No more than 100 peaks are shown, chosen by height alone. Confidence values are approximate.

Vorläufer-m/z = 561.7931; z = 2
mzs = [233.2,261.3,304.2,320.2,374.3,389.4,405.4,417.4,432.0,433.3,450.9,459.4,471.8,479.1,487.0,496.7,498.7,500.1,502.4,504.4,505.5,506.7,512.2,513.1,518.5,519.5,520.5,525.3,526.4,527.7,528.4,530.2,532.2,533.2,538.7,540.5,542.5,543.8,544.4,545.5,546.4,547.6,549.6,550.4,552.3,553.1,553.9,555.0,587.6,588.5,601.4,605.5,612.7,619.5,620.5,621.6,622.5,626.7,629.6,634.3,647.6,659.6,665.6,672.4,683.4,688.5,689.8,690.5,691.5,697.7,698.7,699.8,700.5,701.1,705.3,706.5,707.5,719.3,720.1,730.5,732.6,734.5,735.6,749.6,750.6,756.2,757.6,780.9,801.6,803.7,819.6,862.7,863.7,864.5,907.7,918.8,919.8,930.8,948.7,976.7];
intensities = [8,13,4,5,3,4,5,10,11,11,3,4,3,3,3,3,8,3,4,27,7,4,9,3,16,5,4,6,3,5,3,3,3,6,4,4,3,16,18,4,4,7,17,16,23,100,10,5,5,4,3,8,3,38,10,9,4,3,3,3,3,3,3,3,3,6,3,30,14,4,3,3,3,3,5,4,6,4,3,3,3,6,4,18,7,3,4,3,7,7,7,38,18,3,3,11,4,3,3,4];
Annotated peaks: 553.1 = prec-H2O 2+ | 619.5 = y5 | 690.5 = y6 | 504.4 = b5 | 518.5 = y4 | 691.5 = y6 isotope | 918.8 = y8 | 433.3 = b4 | 620.5 = y5 isotope | 417.4 = y3 | 605.5 = b6 | 819.6 = b8 | 505.5 = b5 isotope | 801.6 = b8-H2O | 688.5 = b7-H2O | 405.4 = a4 | 320.2 = b3 | 519.5 = y4 isotope | 304.2 = y2 | 706.5 = b7 | 919.8 = y8 isotope | 948.7 = b9
Peptide: GFDLATTLER
Estimated confidence: secure, 99%
Formula: C49H79N13O17
Precursor error: -0.0 ppm
Share of listed intensity explained: 42%
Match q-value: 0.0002
Precursor neutral mass: 1121.572 Da
Residues whose order the peaks leave open: G1-F2

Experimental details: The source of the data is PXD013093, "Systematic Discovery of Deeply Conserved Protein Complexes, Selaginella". The sample was sourced from Selaginella moellendorffii. The sample: run type: fraction series; material: green tissue; extract: native protein extract, size exclusion chromatography; fraction: SEC fraction 06. The protease here was trypsin. Which instrument? Orbitrap Fusion Lumos. The fragment scans are low resolution (about ±0.5 m/z).